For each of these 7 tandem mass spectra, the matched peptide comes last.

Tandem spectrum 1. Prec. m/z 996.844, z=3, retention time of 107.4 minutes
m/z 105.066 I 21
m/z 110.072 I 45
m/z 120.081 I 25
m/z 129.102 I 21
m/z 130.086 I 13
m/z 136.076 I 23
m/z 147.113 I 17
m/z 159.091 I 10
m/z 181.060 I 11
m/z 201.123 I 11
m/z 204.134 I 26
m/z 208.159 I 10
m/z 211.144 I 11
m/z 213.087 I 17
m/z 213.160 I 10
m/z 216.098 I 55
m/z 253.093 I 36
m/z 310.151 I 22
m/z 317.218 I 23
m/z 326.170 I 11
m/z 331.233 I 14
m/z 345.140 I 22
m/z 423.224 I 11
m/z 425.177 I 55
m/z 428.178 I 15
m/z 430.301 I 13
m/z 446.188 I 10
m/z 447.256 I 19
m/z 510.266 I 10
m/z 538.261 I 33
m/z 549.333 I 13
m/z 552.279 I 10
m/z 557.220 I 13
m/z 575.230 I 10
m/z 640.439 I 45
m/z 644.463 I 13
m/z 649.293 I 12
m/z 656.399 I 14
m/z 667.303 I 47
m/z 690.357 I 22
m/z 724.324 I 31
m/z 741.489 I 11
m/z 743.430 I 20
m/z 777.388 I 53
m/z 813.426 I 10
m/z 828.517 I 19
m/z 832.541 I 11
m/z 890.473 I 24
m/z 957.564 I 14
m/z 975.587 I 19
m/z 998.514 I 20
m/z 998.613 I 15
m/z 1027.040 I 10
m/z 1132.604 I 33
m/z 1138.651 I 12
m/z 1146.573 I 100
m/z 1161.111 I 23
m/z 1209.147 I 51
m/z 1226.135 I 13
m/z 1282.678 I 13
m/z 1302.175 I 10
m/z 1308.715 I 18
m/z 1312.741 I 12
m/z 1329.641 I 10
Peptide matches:
1) ATHDLEGPPLDAYSIQGQHTISPLDLAK with an M+1 precursor (90%)
Chemical formula: C132H207N35O44
Calculated monoisotopic mass: 2986.5036 Da
Observed mass: 2987.510 Da (M+1 peak)
Ions assigned: 110.07 imm. H | 129.10 y1-18 | 130.09 y1-17 | 136.08 imm. Y | 147.11 y1 | 201.12 y2-17 | 310.15 b3 | 326.17 internal-PLD | 331.23 y3 | 423.22 internal-PPLD | 425.18 b4 | 510.27 a5 | 538.26 b5 | 649.29 b6-18 | 656.40 y6 | 667.30 b6 | 724.32 b7 | 743.43 y7 | 957.56 y9 | 1027.04 y19-17^2+ | 1132.60 y21^2+ | 1161.11 y22^2+

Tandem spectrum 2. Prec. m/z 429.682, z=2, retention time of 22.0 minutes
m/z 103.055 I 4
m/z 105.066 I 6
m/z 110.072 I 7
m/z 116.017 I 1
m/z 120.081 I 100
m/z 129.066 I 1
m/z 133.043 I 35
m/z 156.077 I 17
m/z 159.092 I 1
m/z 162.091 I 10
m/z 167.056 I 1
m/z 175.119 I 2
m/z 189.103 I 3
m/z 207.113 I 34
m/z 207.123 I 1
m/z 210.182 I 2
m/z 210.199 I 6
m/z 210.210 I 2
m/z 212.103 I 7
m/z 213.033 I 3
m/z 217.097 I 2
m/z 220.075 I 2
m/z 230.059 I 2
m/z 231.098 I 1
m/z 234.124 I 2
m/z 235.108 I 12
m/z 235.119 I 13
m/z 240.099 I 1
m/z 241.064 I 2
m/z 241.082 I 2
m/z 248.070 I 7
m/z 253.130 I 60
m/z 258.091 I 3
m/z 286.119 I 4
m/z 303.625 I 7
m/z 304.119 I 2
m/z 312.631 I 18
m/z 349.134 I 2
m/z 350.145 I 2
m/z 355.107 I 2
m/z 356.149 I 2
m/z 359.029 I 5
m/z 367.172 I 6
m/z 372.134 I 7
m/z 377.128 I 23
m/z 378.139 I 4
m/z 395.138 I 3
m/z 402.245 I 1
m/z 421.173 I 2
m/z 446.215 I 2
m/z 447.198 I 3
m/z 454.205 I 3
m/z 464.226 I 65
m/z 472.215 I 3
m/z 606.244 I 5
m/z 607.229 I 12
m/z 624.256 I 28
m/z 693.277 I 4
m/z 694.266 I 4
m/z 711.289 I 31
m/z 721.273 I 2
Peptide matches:
1) FSC[Carbamidomethyl]PNPH (99%)
Chemical formula: C37H51N11O11S
Calculated monoisotopic mass: 857.3490 Da
Observed mass: 857.349 Da
Ions assigned: 110.07 imm. H | 120.08 imm. F | 133.04 imm. C(cam) | 156.08 y1 | 207.11 a2 | 212.10 internal-PN | 217.10 b2-18 | 220.08 internal-SC[Carbamidomethyl]-28 | 230.06 internal-SC[Carbamidomethyl]-18 | 235.11 b2 | 235.12 y2-18 | 248.07 internal-SC[Carbamidomethyl] | 253.13 y2 | 258.09 internal-C[Carbamidomethyl]P | 304.12 y5-17^2+ | 312.63 y5^2+ | 350.15 y3-17 | 356.15 y6^2+ | 367.17 y3 | 372.13 internal-C[Carbamidomethyl]PN | 377.13 b3-18 | 395.14 b3 | 421.17 precursor-17^2+ | 446.22 y4-18 | 447.20 y4-17 | 464.23 y4 | 607.23 y5-17 | 624.26 y5 | 693.28 y6-18 | 694.27 y6-17 | 711.29 y6

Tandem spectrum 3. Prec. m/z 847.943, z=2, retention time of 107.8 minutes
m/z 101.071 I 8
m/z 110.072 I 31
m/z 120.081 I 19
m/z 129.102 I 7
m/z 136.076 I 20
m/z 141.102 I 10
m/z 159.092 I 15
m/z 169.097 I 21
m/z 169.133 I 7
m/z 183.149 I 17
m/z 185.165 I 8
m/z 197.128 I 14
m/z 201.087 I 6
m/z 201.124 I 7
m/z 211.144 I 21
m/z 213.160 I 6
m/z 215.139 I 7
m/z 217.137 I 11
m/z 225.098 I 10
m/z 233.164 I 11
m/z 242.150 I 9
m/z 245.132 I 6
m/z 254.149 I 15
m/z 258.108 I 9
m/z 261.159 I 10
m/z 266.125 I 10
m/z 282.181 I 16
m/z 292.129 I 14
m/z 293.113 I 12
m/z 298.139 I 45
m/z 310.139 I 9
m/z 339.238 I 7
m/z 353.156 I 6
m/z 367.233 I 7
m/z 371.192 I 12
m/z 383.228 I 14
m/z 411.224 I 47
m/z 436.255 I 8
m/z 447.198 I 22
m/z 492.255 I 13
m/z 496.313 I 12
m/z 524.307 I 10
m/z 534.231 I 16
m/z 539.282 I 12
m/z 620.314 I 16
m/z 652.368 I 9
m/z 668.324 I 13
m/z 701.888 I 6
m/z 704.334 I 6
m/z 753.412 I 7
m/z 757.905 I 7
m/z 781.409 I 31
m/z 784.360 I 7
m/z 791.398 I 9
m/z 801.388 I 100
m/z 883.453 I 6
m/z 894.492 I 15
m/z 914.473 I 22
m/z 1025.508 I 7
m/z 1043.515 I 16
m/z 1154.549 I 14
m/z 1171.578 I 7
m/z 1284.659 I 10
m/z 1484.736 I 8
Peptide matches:
1) LPAELQELPGLSHQY (99%)
Chemical formula: C77H119N19O24
Calculated monoisotopic mass: 1693.8675 Da
Observed mass: 1693.871 Da
Ions assigned: 101.07 imm. Q | 110.07 imm. H | 136.08 imm. Y | 141.10 internal-PA-28 | 169.10 internal-PA | 183.15 a2 | 201.09 internal-AE | 201.12 internal-LS | 211.14 b2 | 225.10 internal-SH | 242.15 internal-LQ | 258.11 internal-QE | 266.13 internal-HQ | 282.18 b3 | 292.13 y2-18 | 293.11 y2-17 | 298.14 internal-PAE | 310.14 y2 | 353.16 internal-SHQ | 371.19 internal-ELQ | 383.23 a4 | 411.22 b4 | 447.20 y3 | 492.26 internal-PGLSH | 496.31 a5 | 524.31 b5 | 534.23 y4 | 539.28 internal-PAELQ | 620.31 internal-PGLSHQ | 652.37 b6 | 668.32 internal-PAELQE | 704.33 y6 | 753.41 a7 | 781.41 b7 | 784.36 y7-17 | 791.40 y14^2+ | 801.39 y7 | 894.49 b8 | 914.47 y8 | 1025.51 y9-18 | 1043.52 y9 | 1154.55 y10-17 | 1171.58 y10 | 1284.66 y11 | 1484.74 y13

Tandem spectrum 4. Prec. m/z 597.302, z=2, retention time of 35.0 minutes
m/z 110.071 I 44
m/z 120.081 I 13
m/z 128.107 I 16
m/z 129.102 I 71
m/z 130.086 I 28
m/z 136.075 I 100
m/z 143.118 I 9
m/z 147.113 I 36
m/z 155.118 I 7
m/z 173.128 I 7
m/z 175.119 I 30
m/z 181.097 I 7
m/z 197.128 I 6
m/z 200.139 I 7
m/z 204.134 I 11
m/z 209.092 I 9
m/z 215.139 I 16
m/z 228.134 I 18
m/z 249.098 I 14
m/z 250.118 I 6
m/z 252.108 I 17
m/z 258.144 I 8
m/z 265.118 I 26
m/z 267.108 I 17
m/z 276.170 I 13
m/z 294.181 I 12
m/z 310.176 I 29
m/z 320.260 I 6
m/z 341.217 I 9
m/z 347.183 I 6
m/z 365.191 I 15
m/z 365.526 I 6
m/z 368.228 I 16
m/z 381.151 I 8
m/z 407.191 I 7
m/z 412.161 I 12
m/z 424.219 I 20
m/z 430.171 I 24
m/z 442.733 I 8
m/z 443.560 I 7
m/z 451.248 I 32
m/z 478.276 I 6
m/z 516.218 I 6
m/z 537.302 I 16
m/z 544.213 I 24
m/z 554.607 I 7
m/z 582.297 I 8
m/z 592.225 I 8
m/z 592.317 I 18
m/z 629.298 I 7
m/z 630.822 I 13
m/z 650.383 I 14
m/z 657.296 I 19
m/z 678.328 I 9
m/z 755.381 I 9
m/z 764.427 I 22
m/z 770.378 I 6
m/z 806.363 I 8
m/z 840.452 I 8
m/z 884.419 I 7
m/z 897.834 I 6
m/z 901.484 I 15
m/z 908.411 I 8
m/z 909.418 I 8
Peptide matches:
1) YEHNIINYK (99%)
Chemical formula: C55H80N14O16
Calculated monoisotopic mass: 1192.5877 Da
Observed mass: 1192.589 Da
Ions assigned: 110.07 imm. H | 129.10 y1-18 | 130.09 y1-17 | 136.08 imm. Y | 147.11 y1 | 200.14 internal-NI-28 | 228.13 internal-NI | 249.10 internal-EH-18 | 252.11 internal-HN | 265.12 a2 | 267.11 internal-EH | 310.18 y2 | 341.22 internal-NII | 365.19 internal-HNI | 381.15 internal-EHN | 407.19 y3-17 | 412.16 b3-18 | 424.22 y3 | 430.17 b3 | 442.73 y7-17^2+ | 451.25 y7^2+ | 478.28 internal-HNII | 516.22 a4 | 537.30 y4 | 544.21 b4 | 629.30 a5 | 650.38 y5 | 657.30 b5 | 764.43 y6 | 770.38 b6 | 884.42 b7 | 901.48 y7

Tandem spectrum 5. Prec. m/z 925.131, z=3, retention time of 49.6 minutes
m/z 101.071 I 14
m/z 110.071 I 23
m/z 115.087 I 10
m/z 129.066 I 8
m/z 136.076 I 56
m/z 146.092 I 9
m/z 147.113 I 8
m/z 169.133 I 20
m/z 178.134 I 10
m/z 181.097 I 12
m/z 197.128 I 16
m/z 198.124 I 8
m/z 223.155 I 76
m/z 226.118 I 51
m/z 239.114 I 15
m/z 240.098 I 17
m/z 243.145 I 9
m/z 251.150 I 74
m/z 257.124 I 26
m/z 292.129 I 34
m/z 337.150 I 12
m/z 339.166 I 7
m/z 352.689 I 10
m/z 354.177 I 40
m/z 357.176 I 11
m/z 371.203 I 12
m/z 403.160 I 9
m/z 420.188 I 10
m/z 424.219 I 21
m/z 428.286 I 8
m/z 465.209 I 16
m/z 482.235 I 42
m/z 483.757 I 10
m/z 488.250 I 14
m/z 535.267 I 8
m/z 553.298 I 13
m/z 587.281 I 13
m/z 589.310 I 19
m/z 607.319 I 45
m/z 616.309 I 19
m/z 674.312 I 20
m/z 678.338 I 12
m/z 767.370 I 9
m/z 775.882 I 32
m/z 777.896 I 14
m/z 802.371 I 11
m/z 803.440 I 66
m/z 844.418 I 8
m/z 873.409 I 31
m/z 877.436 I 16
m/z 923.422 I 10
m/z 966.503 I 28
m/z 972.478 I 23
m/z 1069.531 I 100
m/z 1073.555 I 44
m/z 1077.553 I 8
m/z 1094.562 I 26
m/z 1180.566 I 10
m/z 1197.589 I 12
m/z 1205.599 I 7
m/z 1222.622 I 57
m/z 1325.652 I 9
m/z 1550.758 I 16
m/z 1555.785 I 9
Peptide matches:
1) HIPTSAPVYQQPQQQPVAQSYGGYK with an M+1 precursor (90%)
Chemical formula: C125H186N34O38
Calculated monoisotopic mass: 2771.3667 Da
Observed mass: 2772.371 Da (M+1 peak)
Ions assigned: 101.07 imm. Q | 110.07 imm. H | 136.08 imm. Y | 147.11 y1 | 169.13 internal-PV-28 | 197.13 internal-PV | 198.12 internal-QP-28 | 223.16 a2 | 226.12 internal-QP | 251.15 b2 | 257.12 internal-QQ | 292.13 internal-YQ | 352.69 b7^2+ | 354.18 internal-QQP | 357.18 internal-PTSA | 420.19 internal-YQQ | 424.22 y4 | 482.24 internal-QQPQ | 483.76 b9^2+ | 488.25 internal-PVYQ | 535.27 y10^2+ | 553.30 internal-PTSAPV | 587.28 y5 | 589.31 b6-18 | 607.32 b6 | 616.31 internal-PVYQQ | 674.31 y6 | 767.37 y14-17^2+ | 775.88 y14^2+ | 802.37 y7 | 803.44 b8 | 873.41 y8 | 966.50 b9 | 972.48 y9 | 1069.53 y10 | 1094.56 b10 | 1180.57 y11-17 | 1197.59 y11 | 1205.60 b11-17 | 1222.62 b11 | 1325.65 y12 | 1550.76 y14

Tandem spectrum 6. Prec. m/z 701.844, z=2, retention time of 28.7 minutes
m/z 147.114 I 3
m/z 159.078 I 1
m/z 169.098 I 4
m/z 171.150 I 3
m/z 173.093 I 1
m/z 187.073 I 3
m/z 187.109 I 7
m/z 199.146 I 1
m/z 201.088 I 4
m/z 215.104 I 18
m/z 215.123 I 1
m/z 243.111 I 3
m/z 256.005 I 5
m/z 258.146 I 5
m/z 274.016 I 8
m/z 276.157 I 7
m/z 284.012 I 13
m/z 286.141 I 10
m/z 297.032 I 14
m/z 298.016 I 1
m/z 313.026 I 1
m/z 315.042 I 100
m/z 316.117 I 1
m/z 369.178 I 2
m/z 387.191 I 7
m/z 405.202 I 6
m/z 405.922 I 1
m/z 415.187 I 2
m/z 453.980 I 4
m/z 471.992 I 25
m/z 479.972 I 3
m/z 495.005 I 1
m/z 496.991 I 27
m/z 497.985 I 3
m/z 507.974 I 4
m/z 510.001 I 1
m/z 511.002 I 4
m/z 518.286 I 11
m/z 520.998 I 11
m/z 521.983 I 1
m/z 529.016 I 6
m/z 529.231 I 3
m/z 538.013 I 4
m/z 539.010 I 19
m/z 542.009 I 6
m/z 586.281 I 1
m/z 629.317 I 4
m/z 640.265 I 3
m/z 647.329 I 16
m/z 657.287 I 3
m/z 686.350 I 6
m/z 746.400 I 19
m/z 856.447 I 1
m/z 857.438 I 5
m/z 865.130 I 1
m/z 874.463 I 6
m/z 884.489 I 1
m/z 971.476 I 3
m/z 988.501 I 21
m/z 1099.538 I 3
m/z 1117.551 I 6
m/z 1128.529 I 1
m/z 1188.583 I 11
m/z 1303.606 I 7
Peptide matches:
1) VDAENQVELEEK (99%)
Chemical formula: C58H95N15O25
Calculated monoisotopic mass: 1401.6624 Da
Observed mass: 1401.673 Da
Ions assigned: 147.11 y1 | 187.11 a2 | 215.10 b2 | 258.15 a3 | 276.16 y2 | 286.14 b3 | 316.12 internal-DAE | 387.19 y3-18 | 405.20 y3 | 415.19 b4 | 518.29 y4 | 529.23 b5 | 586.28 y10-17^2+ | 629.32 y5-18 | 640.27 b6-17 | 647.33 y5 | 657.29 b6 | 746.40 y6 | 856.45 y7-18 | 857.44 y7-17 | 874.46 y7 | 971.48 y8-17 | 988.50 y8 | 1099.54 y9-18 | 1117.55 y9 | 1188.58 y10 | 1303.61 y11

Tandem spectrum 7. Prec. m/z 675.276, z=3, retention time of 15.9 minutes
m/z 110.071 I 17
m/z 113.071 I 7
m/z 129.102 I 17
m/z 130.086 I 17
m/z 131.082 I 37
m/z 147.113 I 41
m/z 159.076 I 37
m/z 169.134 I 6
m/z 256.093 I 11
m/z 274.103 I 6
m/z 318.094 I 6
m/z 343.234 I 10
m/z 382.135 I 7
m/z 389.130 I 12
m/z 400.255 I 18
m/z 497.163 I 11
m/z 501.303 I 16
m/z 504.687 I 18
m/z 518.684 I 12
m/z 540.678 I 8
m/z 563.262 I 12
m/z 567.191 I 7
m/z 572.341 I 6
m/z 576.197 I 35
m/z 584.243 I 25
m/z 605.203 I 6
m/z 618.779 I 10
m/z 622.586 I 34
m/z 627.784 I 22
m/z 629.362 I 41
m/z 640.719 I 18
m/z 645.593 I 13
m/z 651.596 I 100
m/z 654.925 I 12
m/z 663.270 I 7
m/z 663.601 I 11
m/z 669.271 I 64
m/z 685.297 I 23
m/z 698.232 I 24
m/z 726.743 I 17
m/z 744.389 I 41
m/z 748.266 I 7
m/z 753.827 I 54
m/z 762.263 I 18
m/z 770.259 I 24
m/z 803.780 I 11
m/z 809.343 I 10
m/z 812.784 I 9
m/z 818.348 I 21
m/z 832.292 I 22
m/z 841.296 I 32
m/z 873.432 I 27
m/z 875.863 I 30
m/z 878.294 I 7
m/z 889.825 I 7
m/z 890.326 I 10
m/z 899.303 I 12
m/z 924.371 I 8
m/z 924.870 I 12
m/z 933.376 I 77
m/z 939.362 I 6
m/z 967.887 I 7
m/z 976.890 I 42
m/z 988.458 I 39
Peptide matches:
1) ASDDEHDEHDEN[Deamidated]GATGPVK (99%)
Chemical formula: C80H118N24O38
Calculated monoisotopic mass: 2022.8039 Da
Observed mass: 2022.806 Da
Ions assigned: 110.07 imm. H | 129.10 y1-18 | 130.09 y1-17 | 131.08 a2 | 147.11 y1 | 159.08 b2 | 256.09 b3-18 | 274.10 b3 | 318.09 internal-SDD | 343.23 y3 | 382.14 internal-DEH | 389.13 b4 | 400.26 y4 | 497.16 internal-DDEH | 501.30 y5 | 518.68 b9^2+ | 563.26 y11^2+ | 567.19 b10-18^2+ | 572.34 y6 | 576.20 b10^2+ | 584.24 y16^3+ | 618.78 y12-18^2+ | 622.59 y17^3+ | 627.78 y12^2+ | 629.36 y7 | 640.72 b11^2+ | 651.60 y18^3+ | 669.27 precursor-18^3+ | 685.30 y13^2+ | 698.23 b12^2+ | 726.74 b13^2+ | 744.39 y8 | 753.83 y14^2+ | 762.26 b14^2+ | 770.26 b7 | 803.78 b15-18^2+ | 809.34 y15-18^2+ | 812.78 b15^2+ | 818.35 y15^2+ | 832.29 b16-18^2+ | 841.30 b16^2+ | 873.43 y9 | 875.86 y16^2+ | 889.83 b17^2+ | 890.33 b17^2+ 13C | 899.30 b8 | 924.37 y17-18^2+ | 924.87 y17-17^2+ | 933.38 y17^2+ | 939.36 b18^2+ | 967.89 y18-18^2+ | 976.89 y18^2+ | 988.46 y10

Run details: Derived from Homo sapiens. How were the ions fragmented? By HCD.